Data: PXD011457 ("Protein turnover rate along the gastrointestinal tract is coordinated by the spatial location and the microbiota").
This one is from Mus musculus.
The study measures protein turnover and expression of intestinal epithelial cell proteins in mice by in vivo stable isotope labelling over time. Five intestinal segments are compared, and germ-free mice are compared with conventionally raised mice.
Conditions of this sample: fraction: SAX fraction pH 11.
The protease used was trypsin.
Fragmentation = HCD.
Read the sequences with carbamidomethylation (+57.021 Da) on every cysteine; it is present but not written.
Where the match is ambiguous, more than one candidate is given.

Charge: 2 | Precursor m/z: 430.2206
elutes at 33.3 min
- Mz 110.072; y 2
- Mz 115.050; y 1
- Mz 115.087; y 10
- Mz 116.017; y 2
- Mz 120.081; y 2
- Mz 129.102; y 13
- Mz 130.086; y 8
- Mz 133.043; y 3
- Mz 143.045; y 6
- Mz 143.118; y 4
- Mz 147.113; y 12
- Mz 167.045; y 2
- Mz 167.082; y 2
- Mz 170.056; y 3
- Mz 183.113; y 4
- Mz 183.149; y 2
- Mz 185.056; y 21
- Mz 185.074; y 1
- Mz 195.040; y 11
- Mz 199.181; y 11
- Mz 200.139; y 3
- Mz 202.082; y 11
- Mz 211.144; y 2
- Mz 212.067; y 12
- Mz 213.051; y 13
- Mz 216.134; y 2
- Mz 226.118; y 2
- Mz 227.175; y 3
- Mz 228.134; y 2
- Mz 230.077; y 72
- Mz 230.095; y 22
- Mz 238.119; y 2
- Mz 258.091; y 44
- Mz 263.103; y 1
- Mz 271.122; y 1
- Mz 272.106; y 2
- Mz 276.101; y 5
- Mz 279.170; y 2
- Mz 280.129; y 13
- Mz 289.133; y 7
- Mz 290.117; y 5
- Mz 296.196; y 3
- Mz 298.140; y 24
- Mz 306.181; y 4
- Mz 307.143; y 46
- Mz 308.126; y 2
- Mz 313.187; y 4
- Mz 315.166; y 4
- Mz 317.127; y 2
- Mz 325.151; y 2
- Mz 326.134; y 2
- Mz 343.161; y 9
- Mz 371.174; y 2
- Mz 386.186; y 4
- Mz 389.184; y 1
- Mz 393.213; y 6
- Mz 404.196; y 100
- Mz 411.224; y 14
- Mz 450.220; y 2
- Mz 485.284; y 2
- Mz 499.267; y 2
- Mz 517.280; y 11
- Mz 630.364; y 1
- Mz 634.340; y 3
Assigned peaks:
y1-H2O 129.102
y1-NH3 130.086
imm(C(cam)) 133.043
y1 147.113
int IP-CO 183.149
int LI-CO 199.181
int NL-CO 200.139
a2 202.082
int IP 211.144
b2-H2O 212.067
b2-NH3 213.051
int LI 227.175
int NL 228.134
b2 230.077
int PC-CO 230.095
int PC 258.091
y2-H2O 289.133
y2-NH3 290.117
y2 307.143
a3 315.166
b3-H2O 325.151
b3-NH3 326.134
b3 343.161
int IPC 371.174
y3-H2O 386.186
y3 404.196
y4-H2O 499.267
y4 517.280
y5 630.364
Candidates, best first:
- DNLIPCK - 99%
Chemical formula: C36H62N10O12S
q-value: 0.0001
Measured neutral mass: 858.427 Da